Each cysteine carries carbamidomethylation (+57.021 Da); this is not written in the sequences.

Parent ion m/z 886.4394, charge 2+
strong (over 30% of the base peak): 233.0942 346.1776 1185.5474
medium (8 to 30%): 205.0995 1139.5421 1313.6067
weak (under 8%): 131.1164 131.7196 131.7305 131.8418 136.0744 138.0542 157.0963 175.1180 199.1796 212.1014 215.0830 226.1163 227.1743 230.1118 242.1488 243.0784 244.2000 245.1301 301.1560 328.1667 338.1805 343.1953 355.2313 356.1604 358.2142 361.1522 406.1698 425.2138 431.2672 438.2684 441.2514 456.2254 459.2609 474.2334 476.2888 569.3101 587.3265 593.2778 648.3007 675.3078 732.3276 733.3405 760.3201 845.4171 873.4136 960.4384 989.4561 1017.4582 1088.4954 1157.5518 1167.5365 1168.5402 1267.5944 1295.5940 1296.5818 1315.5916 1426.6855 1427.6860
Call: TMLLQPAGS(fo)LGSYSYR (85%); something unlisted (15%)
Elemental formula: C78H122N20O25S
Calculated monoisotopic mass: 1770.8611 Da
Precursor error: +1.8 ppm
Share of listed intensity explained: 81%
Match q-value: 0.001
Precursor neutral mass: 1770.864 Da
Order taken from the database: T1-M2, S12-Y13
Interpreted peaks: 136.07 = immonium Y, 175.12 = y1, 199.18 = internal LL-CO, 205.10 = a2, 215.08 = b2-H2O, 226.12 = internal QP, 227.17 = internal LL, 233.09 = b2, 242.15 = internal LQ, 245.13 = internal ML, 328.17 = b3-H2O, 338.18 = y2, 346.18 = b3, 355.23 = internal LLQ, 358.21 = internal MLL, 425.21 = y3, 431.27 = a4, 441.25 = b4-H2O, 459.26 = b4, 569.31 = b5-H2O, 593.28 = y11++, 648.30 = y12-H2O++, 675.31 = y5, 732.33 = y6, 845.42 = y7, 960.44 = y8, 1017.46 = y9, 1088.50 = y10, 1167.54 = y11-H2O, 1168.54 = y11-H2O 13C, 1185.55 = y11, 1295.59 = y12-H2O, 1296.58 = y12-NH3, 1313.61 = y12, 1426.69 = y13, 1427.69 = y13 13C

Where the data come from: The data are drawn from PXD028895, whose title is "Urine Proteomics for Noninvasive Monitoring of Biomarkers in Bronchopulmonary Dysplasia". The sample was sourced from Homo sapiens. Conditions of this sample: material: urine; time: within 72 hours of birth; extract: MStern Blotting tryptic digest. The proteins had been digested by trypsin. Run on Q Exactive, fragmented with HCD.